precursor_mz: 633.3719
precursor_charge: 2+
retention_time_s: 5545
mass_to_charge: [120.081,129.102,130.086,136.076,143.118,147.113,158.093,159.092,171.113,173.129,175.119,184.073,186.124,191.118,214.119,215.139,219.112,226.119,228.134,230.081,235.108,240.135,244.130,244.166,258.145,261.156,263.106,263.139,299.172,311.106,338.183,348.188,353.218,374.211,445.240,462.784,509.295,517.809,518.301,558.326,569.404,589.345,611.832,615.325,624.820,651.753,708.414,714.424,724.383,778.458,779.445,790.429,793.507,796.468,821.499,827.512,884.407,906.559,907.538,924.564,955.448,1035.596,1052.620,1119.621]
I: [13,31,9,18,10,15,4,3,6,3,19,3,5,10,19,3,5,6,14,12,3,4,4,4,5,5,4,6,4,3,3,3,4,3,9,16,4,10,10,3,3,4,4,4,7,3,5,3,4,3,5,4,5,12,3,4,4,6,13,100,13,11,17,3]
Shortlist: {"(+43.01)-AVQPLRLPSNK": 0.99}
Chemical formula: C55H96N18O16
Error: +3.2 ppm
Species: Homo sapiens
Order taken from the database: A1-V2
Identified fragments: 924.564: y8, 129.102: y1-18, 214.119: b2, 1052.620: y9, 462.784: y8^2, 147.113: y1, 228.134: int. VQ, 907.538: y8-17, 1035.596: y9-17, 517.809: y9-18^2, 518.301: y9-17^2, 445.240: y4, 130.086: y1-17, 226.119: int. QP, 906.559: y8-18, 708.414: b6, 186.124: a2, 793.507: a7, 261.156: y2, 244.130: y2-17, 827.512: y7, 821.499: b7, 348.188: y3, 714.424: y6, 1119.621: b10, 558.326: y5

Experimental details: Sample: Homo sapiens. Sample conditions: clinical group: histologically normal; time: adult; material: natural killer cells; extract: basic reversed-phase peptide fractionation; method: basic reversed-phase fractionation, LTQ Orbitrap Elite; fraction: 07. Protein cleavage by trypsin. Dissociation method: HCD.